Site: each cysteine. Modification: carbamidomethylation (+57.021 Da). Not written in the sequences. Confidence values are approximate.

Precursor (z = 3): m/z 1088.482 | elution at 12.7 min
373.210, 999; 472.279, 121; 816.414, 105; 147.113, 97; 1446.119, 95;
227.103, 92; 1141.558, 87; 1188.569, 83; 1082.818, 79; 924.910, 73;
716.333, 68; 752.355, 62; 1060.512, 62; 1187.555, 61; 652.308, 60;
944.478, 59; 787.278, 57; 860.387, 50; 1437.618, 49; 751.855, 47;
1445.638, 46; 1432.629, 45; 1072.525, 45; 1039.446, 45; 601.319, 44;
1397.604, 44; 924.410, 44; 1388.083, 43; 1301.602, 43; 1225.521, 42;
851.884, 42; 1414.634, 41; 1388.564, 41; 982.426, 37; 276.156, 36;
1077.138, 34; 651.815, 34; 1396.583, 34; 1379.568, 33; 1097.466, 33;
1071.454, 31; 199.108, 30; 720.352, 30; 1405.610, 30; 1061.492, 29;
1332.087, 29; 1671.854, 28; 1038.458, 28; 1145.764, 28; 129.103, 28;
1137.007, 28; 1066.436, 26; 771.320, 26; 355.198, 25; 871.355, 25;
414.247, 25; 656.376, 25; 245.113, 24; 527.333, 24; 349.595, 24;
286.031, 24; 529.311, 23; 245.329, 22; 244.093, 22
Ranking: {"RKELEM[+15.9949]EQQNEASEEN[+0.9840]NDQQSQEVPEK": "75%", "RKELEM[+15.9949]EQQNEASEENN[+0.9840]DQQSQEVPEK": "10%", "RKELEM[+15.9949]EQQN[+0.9840]EASEENNDQQSQEVPEK": "5%", "RKELEM[+15.9949]EQQNEASEENNDQQSQEVPEK selected as M+1": "5%"}
Identified fragments for the leading candidate:
y(1)-18: 129.103
y(1): 147.113
int(PE-28): 199.108
int(PE): 227.103
int(NE): 244.093
y(2): 276.156
y(3)-18: 355.198
y(3): 373.210
b(3): 414.247
y(4): 472.279
b(4): 527.333
y(5): 601.319
b(10)^2: 651.815
b(5): 656.376
b(11)^2: 716.333
b(12)^2: 751.855
b(12)^2 M+1: 752.355
y(7): 816.414
b(15)^2: 924.410
b(15)^2 M+1: 924.910
y(8): 944.478
b(8): 1060.512
y(9): 1072.525
precursor-17^3: 1082.818
y(10): 1187.555
b(9): 1188.569
y(11): 1301.602
b(23)-17^2: 1388.083
b(23)^2: 1396.583
b(11)-17: 1414.634
b(24)-17^2: 1437.618
b(24)^2: 1446.119

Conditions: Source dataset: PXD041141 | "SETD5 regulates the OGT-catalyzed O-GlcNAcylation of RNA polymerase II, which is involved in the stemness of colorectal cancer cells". The sample derives from Homo sapiens. The proteins were cleaved with trypsin. Instrument: Orbitrap Fusion Lumos, HCD.